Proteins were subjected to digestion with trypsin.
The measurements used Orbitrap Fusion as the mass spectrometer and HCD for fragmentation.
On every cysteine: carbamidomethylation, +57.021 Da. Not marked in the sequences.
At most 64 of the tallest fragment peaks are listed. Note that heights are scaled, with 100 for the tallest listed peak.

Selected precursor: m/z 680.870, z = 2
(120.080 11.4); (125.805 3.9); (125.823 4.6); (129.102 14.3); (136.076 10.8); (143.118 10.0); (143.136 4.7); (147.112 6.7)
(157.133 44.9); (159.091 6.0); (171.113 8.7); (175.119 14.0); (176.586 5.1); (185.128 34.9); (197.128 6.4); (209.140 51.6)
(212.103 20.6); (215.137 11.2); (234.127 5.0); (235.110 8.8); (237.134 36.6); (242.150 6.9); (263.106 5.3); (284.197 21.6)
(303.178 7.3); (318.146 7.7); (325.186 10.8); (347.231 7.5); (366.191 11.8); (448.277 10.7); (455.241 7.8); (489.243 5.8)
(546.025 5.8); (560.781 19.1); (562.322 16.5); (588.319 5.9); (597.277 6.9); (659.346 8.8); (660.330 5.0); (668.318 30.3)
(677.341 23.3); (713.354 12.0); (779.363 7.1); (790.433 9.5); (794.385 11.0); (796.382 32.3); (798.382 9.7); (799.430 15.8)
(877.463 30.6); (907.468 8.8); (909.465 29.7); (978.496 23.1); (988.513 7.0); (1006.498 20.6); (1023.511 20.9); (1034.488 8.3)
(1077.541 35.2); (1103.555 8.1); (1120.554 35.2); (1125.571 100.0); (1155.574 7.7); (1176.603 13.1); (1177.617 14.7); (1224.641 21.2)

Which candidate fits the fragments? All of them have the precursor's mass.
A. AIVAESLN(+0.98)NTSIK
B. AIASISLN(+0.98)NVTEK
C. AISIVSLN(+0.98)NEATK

Option A: AIVAESLN(+0.98)NTSIK. b and y ions with a match: 13 for A, 3 for B and 3 for C.

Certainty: very likely, 95%
Annotated peaks: a2 157.133; y10 1077.541; b2 185.128; y8 877.463; y6 677.341; b3 284.197; y9 1006.498; y5 562.322; b8 799.430; y1-H2O 129.102; y11 1176.603; y4 448.277; y7 790.433; y6-H2O 659.346; y3 347.231; y9-H2O 988.513; y1 147.112; y6-NH3 660.330